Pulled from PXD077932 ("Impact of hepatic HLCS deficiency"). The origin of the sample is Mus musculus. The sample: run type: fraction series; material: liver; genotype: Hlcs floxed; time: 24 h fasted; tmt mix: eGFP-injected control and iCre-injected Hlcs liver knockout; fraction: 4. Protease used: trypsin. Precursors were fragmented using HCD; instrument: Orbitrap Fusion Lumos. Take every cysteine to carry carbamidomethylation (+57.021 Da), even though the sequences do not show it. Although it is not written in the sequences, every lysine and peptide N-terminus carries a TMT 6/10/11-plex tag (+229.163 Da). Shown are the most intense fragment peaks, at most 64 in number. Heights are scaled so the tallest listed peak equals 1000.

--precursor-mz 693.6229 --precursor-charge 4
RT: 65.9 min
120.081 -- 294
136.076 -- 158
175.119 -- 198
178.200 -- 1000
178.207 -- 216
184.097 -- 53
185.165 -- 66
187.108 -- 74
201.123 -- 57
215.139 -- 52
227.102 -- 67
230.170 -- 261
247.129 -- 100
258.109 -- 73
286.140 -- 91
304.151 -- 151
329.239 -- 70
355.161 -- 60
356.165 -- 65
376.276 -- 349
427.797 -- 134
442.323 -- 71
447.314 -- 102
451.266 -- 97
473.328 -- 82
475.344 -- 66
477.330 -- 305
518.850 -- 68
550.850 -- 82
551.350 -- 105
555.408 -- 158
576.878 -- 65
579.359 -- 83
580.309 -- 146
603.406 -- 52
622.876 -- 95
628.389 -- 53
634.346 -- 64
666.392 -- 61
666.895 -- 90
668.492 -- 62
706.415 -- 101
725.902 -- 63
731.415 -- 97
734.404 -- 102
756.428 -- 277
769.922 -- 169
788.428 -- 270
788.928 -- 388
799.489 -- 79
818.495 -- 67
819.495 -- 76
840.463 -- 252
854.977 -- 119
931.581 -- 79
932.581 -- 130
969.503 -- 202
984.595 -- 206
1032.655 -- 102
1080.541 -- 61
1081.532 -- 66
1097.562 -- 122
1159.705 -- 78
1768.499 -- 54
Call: KAPVVM(+15.99)GSSEDVQEFLEIYR (confidence 99%)
PTMs: oxidation on M6
Matched intensity: 39%
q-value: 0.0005
Specificity: one end was not made by the enzyme
What each peak is: 120.081 (imm. F), 136.076 (imm. Y), 175.119 (y(1)), 230.170 (cleaved tag), 427.797 (b(4)^2), 451.266 (y(3)), 477.330 (b(5)^2), 550.850 (b(6)^2), 551.350 (b(6)^2 M+1), 579.359 (b(7)^2), 580.309 (y(4)), 622.876 (b(8)^2), 666.392 (b(9)^2), 666.895 (b(9)^2 M+1), 788.428 (b(11)^2), 788.928 (b(11)^2 M+1), 840.463 (y(6)), 969.503 (y(7)), 1080.541 (y(8)-17), 1097.562 (y(8))